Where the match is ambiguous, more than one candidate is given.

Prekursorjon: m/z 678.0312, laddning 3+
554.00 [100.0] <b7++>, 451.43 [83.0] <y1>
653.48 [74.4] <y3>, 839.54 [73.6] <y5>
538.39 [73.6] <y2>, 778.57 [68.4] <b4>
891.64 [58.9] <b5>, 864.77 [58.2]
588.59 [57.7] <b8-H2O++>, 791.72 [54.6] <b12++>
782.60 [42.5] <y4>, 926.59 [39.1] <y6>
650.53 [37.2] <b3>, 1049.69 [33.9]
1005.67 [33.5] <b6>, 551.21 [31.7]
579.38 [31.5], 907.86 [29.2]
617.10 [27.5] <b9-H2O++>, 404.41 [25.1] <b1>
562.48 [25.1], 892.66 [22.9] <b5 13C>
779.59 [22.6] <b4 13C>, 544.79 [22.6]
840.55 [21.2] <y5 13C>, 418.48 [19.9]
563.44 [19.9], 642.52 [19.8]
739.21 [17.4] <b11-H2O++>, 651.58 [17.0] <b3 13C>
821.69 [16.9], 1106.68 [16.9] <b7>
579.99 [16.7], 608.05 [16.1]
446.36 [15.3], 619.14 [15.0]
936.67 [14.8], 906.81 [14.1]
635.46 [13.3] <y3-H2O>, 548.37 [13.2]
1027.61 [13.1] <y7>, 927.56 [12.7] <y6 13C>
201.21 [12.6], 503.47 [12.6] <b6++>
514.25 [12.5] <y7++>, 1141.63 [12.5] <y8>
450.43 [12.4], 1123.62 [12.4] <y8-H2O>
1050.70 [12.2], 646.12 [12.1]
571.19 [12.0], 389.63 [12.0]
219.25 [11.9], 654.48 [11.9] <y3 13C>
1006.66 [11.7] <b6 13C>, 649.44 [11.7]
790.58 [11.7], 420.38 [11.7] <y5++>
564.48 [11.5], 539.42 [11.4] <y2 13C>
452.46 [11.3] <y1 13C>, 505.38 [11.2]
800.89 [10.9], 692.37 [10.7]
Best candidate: (itraq8)-VM(ox)VQINTSGEDSK(itraq8)
ID confidence: 0.99
Modifications: an iTRAQ 8-plex tag on the N-terminus, oxidation on M2 and an iTRAQ 8-plex tag on K13; Chemical formula: C71[13C]14H146N22[15N]2O30S; Calculated mass: 2031.0768 Da; Intensity explained: 66%; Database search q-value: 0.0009; From protein: Pyridoxal phosphate homeostasis protein (Plpbp, A0ABK0LN13); Position in protein: 141-153; Stretches of unproven order: M2-V3

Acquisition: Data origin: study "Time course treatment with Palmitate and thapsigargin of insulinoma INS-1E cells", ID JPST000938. The sample analysed here came from Rattus rattus. Conditions of this sample: material: INS-1E insulinoma cells; strain: INS-1E. The enzyme used for digestion was trypsin. Instrument: LTQ Orbitrap Velos, CID. Fragment m/z values are accurate only to about 0.5.